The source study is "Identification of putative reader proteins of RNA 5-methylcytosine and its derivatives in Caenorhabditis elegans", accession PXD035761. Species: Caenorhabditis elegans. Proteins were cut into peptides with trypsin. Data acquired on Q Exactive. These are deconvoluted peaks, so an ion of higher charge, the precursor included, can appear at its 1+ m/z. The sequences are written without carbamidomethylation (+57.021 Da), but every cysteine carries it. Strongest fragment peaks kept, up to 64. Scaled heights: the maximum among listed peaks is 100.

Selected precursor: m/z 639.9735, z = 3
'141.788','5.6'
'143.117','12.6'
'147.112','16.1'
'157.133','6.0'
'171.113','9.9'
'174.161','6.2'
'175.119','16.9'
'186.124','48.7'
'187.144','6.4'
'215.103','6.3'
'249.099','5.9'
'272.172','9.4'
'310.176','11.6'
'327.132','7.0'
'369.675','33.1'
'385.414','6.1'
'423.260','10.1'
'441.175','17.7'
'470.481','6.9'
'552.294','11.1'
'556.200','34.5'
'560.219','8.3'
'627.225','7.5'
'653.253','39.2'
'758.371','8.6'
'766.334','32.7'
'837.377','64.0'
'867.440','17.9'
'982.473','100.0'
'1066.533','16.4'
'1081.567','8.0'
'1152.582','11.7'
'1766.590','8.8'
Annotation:
ion	m/z
y1 +K	147.112
y2 +Y	310.176
y3 +L	423.260
y4 +E	552.294
y7 +DSL	867.440
y8 +D	982.473
y10 +AV	1152.582
b4	441.175
b5 +D	556.200
b6 +P	653.253
b6++	327.132
b7 +I	766.334
b8 +A	837.377
internal AV-CO	143.117
internal AV	171.113
internal VD	215.103
Hits:
  STHDDPIAVDDSLELYK - 99%
PTMs: none | Share of listed intensity explained: 66% | Source protein: Lon protease homolog, mitochondrial (lonp-1, O44952) | Position in protein: 56-72 | Protein's organism: Caenorhabditis elegans | Precursor neutral mass: 1916.899 Da | Residues the ladder does not order: S1-D4, D11-L13